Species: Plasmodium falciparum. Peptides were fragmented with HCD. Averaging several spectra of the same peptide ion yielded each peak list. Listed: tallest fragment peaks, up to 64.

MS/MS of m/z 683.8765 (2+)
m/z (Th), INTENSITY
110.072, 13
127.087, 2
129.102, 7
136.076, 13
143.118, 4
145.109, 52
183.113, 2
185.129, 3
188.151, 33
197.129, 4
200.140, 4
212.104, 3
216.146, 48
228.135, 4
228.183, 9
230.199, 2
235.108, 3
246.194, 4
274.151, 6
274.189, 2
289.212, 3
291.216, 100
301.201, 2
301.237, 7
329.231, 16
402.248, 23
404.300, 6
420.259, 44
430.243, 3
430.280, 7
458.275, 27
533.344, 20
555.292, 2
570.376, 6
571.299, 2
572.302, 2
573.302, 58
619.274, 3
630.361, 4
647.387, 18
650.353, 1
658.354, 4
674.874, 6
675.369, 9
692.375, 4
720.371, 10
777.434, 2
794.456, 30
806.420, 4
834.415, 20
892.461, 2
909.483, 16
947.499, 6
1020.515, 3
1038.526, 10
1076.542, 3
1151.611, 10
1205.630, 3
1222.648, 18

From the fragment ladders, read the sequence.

Precursor (2+) at m/z 683.8765: neutral mass 1365.738 Da.

y ions in order from the C-terminus, measured from water plus a proton (19.018):
y1 291.216: +272.198 = K(+144.10)
y2 420.259: +129.043 = E
y3 533.344: +113.085 = L/I
y4 647.387: +114.043 = N
y5 794.456: +147.069 = F
y6 909.483: +115.027 = D
y7 1038.526: +129.043 = E
y8 1151.611: +113.085 = L/I
Step from the last y ion to MH+: 215.13 = A with the terminal +144.10

b ions, from the N-terminus, starting at a proton (1.007):
b1 216.146: +215.139 = A with the terminal +144.10
b2 329.231: +113.085 = L/I
b3 458.275: +129.044 = E
b4 573.302: +115.027 = D
b5 720.371: +147.069 = F
b6 834.415: +114.044 = N
b7 947.499: +113.084 = L/I
b8 1076.542: +129.043 = E
Spacing between the final b ion and MH+ minus water: 272.19 = K(+144.10)

Sequence matched: (+144.10)-ALEDFNIEK(+144.10) (theoretical mass 1365.738 Da). The steps do not tell L from I, so the letters chosen there are not shown by the ladders.

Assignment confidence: secure, 99%
Ion assignments: [(145.109, "whole tag"), (188.151, "a1"), (200.140, "int. NI-CO"), (216.146, "b1"), (228.135, "int. NI"), (274.189, "y1-NH3"), (291.216, "y1"), (301.237, "a2"), (329.231, "b2"), (402.248, "y2-H2O"), (420.259, "y2"), (430.280, "a3"), (458.275, "b3"), (533.344, "y3"), (555.292, "b4-H2O"), (573.302, "b4"), (630.361, "y4-NH3"), (647.387, "y4"), (674.874, "parent-H2O^2+"), (675.369, "parent-NH3^2+"), (692.375, "a5"), (720.371, "b5"), (777.434, "y5-NH3"), (794.456, "y5"), (806.420, "a6"), (834.415, "b6"), (892.461, "y6-NH3"), (909.483, "y6"), (947.499, "b7"), (1020.515, "y7-H2O"), (1038.526, "y7"), (1076.542, "b8"), (1151.611, "y8")]